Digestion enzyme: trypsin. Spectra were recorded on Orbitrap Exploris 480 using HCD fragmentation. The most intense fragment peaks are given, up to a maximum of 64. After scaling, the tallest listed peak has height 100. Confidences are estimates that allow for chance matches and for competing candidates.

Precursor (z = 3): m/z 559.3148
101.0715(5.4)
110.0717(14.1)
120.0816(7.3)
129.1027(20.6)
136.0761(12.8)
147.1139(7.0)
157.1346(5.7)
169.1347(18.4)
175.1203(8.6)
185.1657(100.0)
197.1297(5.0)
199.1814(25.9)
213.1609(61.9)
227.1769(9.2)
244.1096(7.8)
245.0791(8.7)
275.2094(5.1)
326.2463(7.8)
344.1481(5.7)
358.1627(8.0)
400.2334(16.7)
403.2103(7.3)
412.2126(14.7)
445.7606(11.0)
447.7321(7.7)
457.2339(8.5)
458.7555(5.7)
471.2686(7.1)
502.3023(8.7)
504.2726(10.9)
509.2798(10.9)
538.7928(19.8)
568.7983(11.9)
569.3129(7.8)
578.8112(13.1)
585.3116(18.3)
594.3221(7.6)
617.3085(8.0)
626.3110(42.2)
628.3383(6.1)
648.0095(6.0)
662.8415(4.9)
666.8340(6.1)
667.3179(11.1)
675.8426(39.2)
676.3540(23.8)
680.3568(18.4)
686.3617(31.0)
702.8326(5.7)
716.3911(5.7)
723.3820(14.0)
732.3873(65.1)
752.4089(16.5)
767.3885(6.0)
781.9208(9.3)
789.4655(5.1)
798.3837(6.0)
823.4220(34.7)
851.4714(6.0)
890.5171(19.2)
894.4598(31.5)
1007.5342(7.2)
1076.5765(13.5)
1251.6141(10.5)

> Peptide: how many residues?
It has 16 residues.

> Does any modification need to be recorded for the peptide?
No, none.

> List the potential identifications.
LVLVDELAHTNAPGAR
ID confidence: 0.99

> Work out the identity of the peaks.
Imm-H 110.0717 | y1 175.1203 | a2 185.1657 | b2 213.1609 | int(DE) 245.0791 | b3 326.2463 | int(VDE) 344.1481 | int(DEL) 358.1627 | y4 400.2334 | y8-H2O²⁺ 403.2103 | y8²⁺ 412.2126 | y9²⁺ 447.7321 | int(LVDE) 457.2339 | y5 471.2686 | y10²⁺ 504.2726 | y11²⁺ 568.7983 | y6 585.3116 | b11-H2O²⁺ 594.3221 | y12-H2O²⁺ 617.3085 | y12²⁺ 626.3110 | y13-H2O²⁺ 666.8340 | y13²⁺ 675.8426 | y7 686.3617 | y14-H2O²⁺ 723.3820 | y14²⁺ 732.3873 | y15²⁺ 781.9208 | y8 823.4220 | y9 894.4598 | y10 1007.5342 | y12 1251.6141

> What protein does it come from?
histidine kinase (DEACI_0998, A0A8S0Y274), residues 104 to 119.

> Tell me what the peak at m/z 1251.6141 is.
m/z 1251.6141 represents y12, namely the last 12 residues (DELAHTNAPGAR), charge 1+.

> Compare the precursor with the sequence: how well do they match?
The computed m/z is 559.3090; the error is therefore +10.3 ppm.

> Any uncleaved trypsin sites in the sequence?
Missed cleavages: none.